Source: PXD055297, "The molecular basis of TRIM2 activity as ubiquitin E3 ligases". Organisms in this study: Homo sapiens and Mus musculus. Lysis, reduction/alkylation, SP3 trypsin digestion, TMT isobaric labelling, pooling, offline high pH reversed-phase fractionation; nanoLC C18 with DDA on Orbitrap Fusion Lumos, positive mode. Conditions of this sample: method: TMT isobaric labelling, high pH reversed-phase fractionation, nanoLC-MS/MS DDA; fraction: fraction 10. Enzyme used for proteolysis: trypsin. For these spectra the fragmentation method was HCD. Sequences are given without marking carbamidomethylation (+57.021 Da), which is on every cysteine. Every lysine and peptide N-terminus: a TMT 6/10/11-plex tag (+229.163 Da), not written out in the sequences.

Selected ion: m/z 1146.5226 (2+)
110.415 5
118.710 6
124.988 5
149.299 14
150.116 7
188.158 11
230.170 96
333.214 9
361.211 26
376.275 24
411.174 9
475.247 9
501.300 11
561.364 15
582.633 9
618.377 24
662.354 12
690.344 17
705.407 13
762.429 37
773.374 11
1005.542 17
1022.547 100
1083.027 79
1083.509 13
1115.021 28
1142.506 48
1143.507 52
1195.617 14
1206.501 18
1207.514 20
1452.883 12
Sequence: MGGGGTM[Oxidation]NM[Oxidation]GDPYGSGGQK 99%
Calculated mass: 2291.0386 Da; Share of listed intensity explained: 50%; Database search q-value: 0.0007; Protein's organism: Mus musculus
Annotated peaks: 376.275 (y1), 618.377 (y4), 705.407 (y5), 762.429 (y6), 1022.547 (y8), 361.211 (b1), 690.344 (b6), 1206.501 (b11-CH4SO), 333.214 (a1), 230.170 (tag ion), 1207.514 (b11-CH4SO isotope)